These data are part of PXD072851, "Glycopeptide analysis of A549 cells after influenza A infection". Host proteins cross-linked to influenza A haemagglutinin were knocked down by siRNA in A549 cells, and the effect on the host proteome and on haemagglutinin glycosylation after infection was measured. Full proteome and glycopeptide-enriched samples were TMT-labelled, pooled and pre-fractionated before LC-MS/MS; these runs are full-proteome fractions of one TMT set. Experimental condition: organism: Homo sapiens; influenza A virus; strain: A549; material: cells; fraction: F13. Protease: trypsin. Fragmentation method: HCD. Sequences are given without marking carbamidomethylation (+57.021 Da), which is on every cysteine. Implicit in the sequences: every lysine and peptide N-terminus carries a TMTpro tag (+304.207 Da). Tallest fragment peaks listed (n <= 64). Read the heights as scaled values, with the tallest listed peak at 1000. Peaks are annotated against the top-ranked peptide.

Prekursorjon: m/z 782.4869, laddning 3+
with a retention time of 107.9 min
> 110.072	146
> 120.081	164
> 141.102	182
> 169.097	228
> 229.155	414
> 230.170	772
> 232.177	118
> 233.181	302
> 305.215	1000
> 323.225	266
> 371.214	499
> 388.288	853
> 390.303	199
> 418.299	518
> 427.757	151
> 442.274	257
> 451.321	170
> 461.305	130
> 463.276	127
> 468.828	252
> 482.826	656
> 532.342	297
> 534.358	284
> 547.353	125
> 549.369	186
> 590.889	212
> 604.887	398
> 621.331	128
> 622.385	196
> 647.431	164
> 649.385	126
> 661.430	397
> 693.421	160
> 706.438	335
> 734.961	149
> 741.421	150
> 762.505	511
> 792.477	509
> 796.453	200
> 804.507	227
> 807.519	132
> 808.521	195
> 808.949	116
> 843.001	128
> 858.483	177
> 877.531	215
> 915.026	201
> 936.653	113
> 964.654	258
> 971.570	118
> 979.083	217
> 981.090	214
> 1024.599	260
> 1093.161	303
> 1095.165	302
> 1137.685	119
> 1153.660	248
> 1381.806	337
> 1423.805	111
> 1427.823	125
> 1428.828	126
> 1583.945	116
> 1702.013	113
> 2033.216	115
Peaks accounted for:
* 229.16 = y2
* 762.51 = y4
* 877.53 = y5
* 1024.60 = y6
* 1137.69 = y7
* 1381.81 = y9
* 418.30 = b1
* 532.34 = b2
* 482.83 = b3^2
* 604.89 = b5^2
* 661.43 = b6^2
* 734.96 = b7^2
* 1583.95 = b8
* 792.48 = b8^2
* 843.00 = b9^2
* 390.30 = a1
* 936.65 = a3
* 649.39 = internal DTK
* 796.45 = internal FDTK
* 120.08 = immonium F
* 305.22 = cleaved tag
Top hit: LNKPFLFDTKPL 99%
Mods: only the fixed ones; Formula: C94[13C]21H184N18[15N]6O26; Specificity: one end was not made by the enzyme